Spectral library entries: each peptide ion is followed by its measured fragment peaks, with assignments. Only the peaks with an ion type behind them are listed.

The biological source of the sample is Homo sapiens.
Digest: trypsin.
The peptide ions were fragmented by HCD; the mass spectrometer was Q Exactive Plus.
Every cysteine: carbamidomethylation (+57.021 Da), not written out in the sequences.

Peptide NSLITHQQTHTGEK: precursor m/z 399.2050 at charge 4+
  101.0713[19] Q immonium
  102.0552[15] E immonium
  110.0715[100] H immonium
  129.1023[55] y1-H2O+
  130.0863[31] y1-NH3+
  147.1127[39] y1+
  174.0871[14] a2+
  202.0831[9] b2+
  333.1762[14] y3+
  355.8395[19] y9+++
  367.1705[11] internal-THQ
  389.5227[30] y10+++
  427.2177[17] y11+++
  434.2237[27] y4+
  455.7166[12] y8-H2O++
  456.2123[17] y8-NH3++
  524.2576[10] y9-H2O++
  533.2578[32] y9++
  583.7772[20] y10++
  800.3924[10] y7+
  911.4240[12] y8-NH3+
  928.4451[12] y8+
Confidence: 99%